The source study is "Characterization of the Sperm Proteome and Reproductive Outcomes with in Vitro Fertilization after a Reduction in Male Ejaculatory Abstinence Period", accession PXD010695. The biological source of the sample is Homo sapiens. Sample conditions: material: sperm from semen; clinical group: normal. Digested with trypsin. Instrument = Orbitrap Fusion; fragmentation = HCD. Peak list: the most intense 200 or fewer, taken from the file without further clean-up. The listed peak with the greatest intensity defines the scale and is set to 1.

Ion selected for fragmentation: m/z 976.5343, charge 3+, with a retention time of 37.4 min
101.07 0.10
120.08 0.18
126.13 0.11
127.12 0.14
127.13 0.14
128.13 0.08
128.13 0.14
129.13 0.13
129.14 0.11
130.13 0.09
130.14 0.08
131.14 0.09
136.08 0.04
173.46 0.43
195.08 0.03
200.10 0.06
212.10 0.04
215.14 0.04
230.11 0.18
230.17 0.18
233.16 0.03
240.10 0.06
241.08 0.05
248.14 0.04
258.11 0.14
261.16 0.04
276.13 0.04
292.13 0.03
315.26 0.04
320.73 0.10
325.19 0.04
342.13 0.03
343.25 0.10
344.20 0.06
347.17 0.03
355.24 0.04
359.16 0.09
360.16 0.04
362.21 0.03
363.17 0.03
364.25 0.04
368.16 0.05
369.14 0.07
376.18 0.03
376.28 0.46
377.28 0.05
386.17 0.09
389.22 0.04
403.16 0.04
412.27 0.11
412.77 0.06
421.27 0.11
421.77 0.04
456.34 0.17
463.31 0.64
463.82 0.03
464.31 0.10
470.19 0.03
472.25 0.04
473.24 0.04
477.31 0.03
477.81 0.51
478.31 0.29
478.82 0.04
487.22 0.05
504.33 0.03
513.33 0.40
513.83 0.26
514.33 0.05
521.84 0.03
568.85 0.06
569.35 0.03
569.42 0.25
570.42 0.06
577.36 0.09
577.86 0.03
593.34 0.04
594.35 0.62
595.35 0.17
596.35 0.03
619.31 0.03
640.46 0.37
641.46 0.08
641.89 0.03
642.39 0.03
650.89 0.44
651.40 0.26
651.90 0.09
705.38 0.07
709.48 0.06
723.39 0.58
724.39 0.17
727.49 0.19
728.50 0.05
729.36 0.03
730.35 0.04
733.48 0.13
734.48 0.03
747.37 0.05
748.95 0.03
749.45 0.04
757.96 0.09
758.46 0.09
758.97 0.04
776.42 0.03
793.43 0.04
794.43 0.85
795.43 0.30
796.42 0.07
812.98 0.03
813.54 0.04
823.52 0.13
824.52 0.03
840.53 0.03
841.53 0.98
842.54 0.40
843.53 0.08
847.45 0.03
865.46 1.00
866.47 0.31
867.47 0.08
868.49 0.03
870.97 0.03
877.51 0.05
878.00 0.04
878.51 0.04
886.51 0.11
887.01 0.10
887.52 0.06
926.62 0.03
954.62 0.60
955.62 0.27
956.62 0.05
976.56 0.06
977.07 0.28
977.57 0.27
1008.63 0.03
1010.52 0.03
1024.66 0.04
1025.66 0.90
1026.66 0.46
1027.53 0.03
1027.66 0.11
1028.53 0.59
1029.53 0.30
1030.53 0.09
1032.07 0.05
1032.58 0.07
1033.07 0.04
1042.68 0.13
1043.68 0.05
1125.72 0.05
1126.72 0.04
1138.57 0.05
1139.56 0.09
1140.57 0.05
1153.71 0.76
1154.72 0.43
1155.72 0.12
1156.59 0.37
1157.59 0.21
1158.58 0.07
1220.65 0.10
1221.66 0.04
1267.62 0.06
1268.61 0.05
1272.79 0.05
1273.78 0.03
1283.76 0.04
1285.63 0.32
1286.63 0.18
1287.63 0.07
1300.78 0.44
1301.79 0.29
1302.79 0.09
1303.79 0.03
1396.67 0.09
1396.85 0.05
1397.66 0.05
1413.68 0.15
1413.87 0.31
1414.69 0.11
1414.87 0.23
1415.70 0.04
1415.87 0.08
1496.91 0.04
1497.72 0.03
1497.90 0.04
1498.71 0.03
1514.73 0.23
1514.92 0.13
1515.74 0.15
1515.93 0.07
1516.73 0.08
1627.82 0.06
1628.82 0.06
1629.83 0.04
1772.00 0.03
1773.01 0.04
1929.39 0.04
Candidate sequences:
  [TMT6plex]-ILLASNLAQFLTQEQYAAEMSK[TMT6plex] - confident, 99%
Calculated monoisotopic mass: 2926.5880 Da; Protein match: 1-phosphatidylinositol 4,5-bisphosphate phosphodiesterase zeta-1 (PLCZ1, Q86YW0); Position in protein: 86-107; Neutral mass: 2926.581 Da
Fragment assignments: y6 at 865.46, b6 at 841.53, b8 at 1025.66, y5 at 794.43, b9 at 1153.71, y2 at 463.31, y3 at 594.35, b7 at 954.62, y7 at 1028.53, y4 at 723.39, y1 at 376.28, b8 iso1 at 1026.66, b10 at 1300.78, b9 iso1 at 1154.72, b6 iso1 at 842.54, y8 at 1156.59, b4 at 640.46, y9 at 1285.63, b11 at 1413.87, y6 iso1 at 866.47, y5 iso1 at 795.43, y7 iso1 at 1029.53, b10 iso1 at 1301.79, b7 iso1 at 955.62, b3 at 569.42, b11 iso1 at 1414.87, y11 at 1514.73, y8 iso1 at 1157.59, b5 at 727.49, int. TQ at 230.11, tag ion at 230.17, y9 iso1 at 1286.63, F immonium at 120.08, y4 iso1 at 724.39, y3 iso1 at 595.35, b2 at 456.34, y10 at 1413.68, y11 iso1 at 1515.74, reporter ion at 127.13, int. QE at 258.11, reporter ion at 128.13, reporter ion at 127.12, b6-H2O at 823.52, b12 at 1514.92, reporter ion at 129.13, b9 iso2 at 1155.72, reporter ion at 126.13, reporter ion at 129.14, y10 iso1 at 1414.69, b8 iso2 at 1027.66, b1 at 343.25, Q immonium at 101.07, y2 iso1 at 464.31, y10-NH3 at 1396.67, b10 iso2 at 1302.79, y8-NH3 at 1139.56, y7 iso2 at 1030.53, int. QEQ at 386.17, int. TQE at 359.16, reporter ion at 131.14, reporter ion at 130.13, y11 iso2 at 1516.73, reporter ion at 128.13, reporter ion at 130.14, y6 iso2 at 867.47, b11 iso2 at 1415.87, b4 iso1 at 641.46, b12 iso1 at 1515.93, y4-H2O at 705.38, y9 iso2 at 1287.63, y8 iso2 at 1158.58, y9-H2O at 1267.62, y12 at 1627.82, b5-H2O at 709.48, int. AQ at 200.10, int. FLT-H2O at 344.20, b3 iso1 at 570.42, int. QE-H2O at 240.10, y12 iso1 at 1628.82, b5 iso1 at 728.50, y10-NH3 iso1 at 1397.66, int. TQEQ at 487.22, b7 iso2 at 956.62, a9 at 1125.72, b11-NH3 at 1396.85, y1 iso1 at 377.28, y8-NH3 iso1 at 1140.57, a10 at 1272.79, int. QEQ-H2O at 368.16, y9-H2O iso1 at 1268.61, y8-H2O at 1138.57, int. QF at 276.13, b12-NH3 at 1497.90, Y immonium at 136.08, b14 iso1 at 1773.01, int. LT at 215.14, int. FL at 261.16, b12-H2O at 1496.91, a9 iso1 at 1126.72, int. QFL at 389.22, y10 iso2 at 1415.70, int. QF-CO at 248.14, a1 at 315.26, int. TQE iso1 at 360.16, int. TQ-H2O at 212.10, y12 iso2 at 1629.83, a6 at 813.54, b10-NH3 at 1283.76, int. QYA at 363.17, int. FLT at 362.21, b6-H2O iso1 at 824.52, int. QY at 292.13, int. FL-CO at 233.16, int. AQF at 347.17, y11-NH3 at 1497.72, y5-H2O at 776.42, y7-H2O at 1010.52, y6-H2O at 847.45, b8-NH3 at 1008.63, a7 at 926.62, y11-NH3 iso1 at 1498.71, b10 iso3 at 1303.79, b14 at 1772.00